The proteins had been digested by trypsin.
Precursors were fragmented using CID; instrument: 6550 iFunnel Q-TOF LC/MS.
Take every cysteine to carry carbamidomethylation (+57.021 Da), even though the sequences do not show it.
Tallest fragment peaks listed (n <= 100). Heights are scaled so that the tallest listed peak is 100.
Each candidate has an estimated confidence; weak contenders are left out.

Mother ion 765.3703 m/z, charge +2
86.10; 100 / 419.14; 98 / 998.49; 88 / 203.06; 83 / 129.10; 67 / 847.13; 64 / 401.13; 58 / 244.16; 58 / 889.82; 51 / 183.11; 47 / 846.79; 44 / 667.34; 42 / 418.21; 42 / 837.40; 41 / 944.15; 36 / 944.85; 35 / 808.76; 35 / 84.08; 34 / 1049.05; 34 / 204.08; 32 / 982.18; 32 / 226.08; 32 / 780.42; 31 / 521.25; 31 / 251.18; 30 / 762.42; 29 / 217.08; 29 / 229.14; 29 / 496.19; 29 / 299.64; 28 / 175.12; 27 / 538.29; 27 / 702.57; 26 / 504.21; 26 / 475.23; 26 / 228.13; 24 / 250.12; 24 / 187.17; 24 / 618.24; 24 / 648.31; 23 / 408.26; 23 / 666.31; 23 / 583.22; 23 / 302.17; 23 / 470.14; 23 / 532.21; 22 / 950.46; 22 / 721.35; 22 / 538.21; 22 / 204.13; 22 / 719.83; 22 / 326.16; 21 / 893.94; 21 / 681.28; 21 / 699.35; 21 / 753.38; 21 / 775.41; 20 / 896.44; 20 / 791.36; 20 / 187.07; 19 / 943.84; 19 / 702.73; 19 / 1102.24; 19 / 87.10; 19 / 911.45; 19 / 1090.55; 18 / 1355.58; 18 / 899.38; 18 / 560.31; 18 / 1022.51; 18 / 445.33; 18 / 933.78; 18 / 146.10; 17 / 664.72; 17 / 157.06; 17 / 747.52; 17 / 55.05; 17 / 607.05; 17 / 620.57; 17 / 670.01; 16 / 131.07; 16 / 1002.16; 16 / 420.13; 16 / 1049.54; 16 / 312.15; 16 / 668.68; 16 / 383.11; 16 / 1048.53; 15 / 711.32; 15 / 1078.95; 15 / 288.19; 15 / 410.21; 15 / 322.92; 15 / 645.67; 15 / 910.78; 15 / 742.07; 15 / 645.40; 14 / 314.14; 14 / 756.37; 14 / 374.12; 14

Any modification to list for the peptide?
No modifications to list.

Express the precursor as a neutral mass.
M = (m/z − 1.00728) × 2 = 1528.726 Da.

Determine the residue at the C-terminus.
Arginine, R.

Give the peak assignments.
y1	175.12
y2	288.19
y4	538.29
y5	667.34
y6	780.42
y7	911.45
y8	998.49
b2	203.06
b4	419.14
b5	532.21
b12	1355.58
y6-H2O	762.42
b4-H2O	401.13
int TIS	302.17
imm(L/I)	86.10

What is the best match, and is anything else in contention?
SDDTISMIESYLR 90%

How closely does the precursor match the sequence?
By calculation the m/z is 765.3612, which means an error of +11.8 ppm.